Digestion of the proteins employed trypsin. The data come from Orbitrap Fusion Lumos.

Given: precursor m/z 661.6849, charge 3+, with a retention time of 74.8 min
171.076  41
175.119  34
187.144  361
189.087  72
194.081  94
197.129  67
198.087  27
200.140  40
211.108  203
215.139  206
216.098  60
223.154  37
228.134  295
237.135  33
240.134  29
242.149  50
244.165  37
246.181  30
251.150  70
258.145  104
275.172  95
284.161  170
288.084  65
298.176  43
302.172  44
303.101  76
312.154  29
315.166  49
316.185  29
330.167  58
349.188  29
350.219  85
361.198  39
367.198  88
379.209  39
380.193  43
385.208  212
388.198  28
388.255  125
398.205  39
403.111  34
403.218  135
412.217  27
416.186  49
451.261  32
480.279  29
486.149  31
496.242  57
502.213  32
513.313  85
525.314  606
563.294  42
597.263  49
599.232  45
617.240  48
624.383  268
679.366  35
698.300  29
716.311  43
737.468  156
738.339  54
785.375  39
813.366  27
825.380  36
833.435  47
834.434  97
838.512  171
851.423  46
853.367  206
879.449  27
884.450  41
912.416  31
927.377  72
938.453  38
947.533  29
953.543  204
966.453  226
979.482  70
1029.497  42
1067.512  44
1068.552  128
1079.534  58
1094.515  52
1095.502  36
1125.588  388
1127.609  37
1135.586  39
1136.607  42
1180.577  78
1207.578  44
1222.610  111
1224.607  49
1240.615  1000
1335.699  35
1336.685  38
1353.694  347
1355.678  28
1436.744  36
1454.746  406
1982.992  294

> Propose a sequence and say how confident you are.
VQSTITLDGDDTLVHIQK
P(correct): 0.99

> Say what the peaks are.
1240.615 y11, 525.314 y4, 1454.746 y13, 1125.588 y10, 187.144 internal TI-CO, 1353.694 y12, 228.134 b2, 624.383 y5, 215.139 internal TI, 953.543 y8, 211.108 b2-NH3, 838.512 y7, 284.161 internal STI-H2O, 737.468 y6, 403.218 internal STIT, 388.255 y3, 1222.610 y11-H2O, 258.145 y2-NH3, 275.172 y2, 350.219 internal LVH, 189.087 internal ST, 251.150 internal HI, 197.129 internal TI-H2O, 288.084 internal DGD, 216.098 internal QS, 330.167 internal TLD, 242.149 internal IQ, 315.166 b3, 302.172 internal STI, 298.176 internal TIT-H2O, 563.294 y10++, 171.076 internal ST-H2O, 200.140 a2, 379.209 internal HIQ, 398.205 b4-H2O, 1336.685 y12-NH3, 223.154 internal HI-CO, 1436.744 y13-H2O, 1335.699 y12-H2O, 403.111 internal DGDD, 237.135 internal VH, 316.185 internal TIT, 312.154 internal TLD-H2O, 198.087 internal QS-H2O

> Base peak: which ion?
The peak at m/z 1240.615 belongs to y11, i.e. the last 11 residues (DGDDTLVHIQK), charge 1+.

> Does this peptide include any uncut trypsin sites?
Count: 0.

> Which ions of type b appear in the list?
b2 and b3.